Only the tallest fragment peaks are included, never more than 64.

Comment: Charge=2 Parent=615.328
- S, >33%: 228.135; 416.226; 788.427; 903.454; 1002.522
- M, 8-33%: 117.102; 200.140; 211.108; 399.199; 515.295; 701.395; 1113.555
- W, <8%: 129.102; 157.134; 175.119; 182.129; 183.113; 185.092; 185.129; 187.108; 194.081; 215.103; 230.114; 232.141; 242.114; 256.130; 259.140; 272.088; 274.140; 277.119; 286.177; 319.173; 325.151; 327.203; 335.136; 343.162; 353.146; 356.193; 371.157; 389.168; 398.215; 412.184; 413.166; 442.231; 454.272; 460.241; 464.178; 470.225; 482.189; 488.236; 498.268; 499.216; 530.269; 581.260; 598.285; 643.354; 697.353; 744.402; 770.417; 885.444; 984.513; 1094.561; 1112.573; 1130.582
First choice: VQVDSSVVPSGR, 0.99
Formula: C51H88N16O19
Monoisotopic mass: 1228.6412 Da
Bond coverage: 10 of 11
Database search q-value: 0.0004
Taxon: Caenorhabditis elegans
Observed mass: 1228.641 Da
Residues whose order the peaks leave open: S6-V7
Ion assignments: 175.119 y1, 232.141 y2, 319.173 y3, 416.226 y4, 515.295 y5, 701.395 y7, 788.427 y8, 903.454 y9, 1002.522 y10, 1130.582 y11, 228.135 b2, 327.203 b3, 442.231 b4, 398.215 y4-H2O, 399.199 y4-NH3, 498.268 y5-NH3, 770.417 y8-H2O, 885.444 y9-H2O, 984.513 y10-H2O, 1112.573 y11-H2O, 1113.555 y11-NH3, 211.108 b2-NH3, 598.285 b6-H2O, 697.353 b7-H2O, 200.140 a2, 185.092 internal PS, 187.108 internal SV, 215.103 internal VD, 242.114 internal PSG, 256.130 internal SSV-H2O, 274.140 internal SSV, 286.177 internal SVV, 343.162 internal QVD, 389.168 internal VDSS

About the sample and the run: Sample origin: Caenorhabditis elegans. Sample details: strain: syp-4::ha(ie29); gfp::cosa-1(meIs8); genotype: HA-tagged SYP-4, GFP-tagged COSA-1; material: meiotic nuclei from germline; time: young adult (48 hours after L1); medium: peptone-enriched nematode growth medium with E. coli OP50; treatment: bait: anti-HA antibody (SYP-4::HA); extract: anti-HA immunoprecipitation, in-gel digestion. Proteins were digested with chymotrypsin.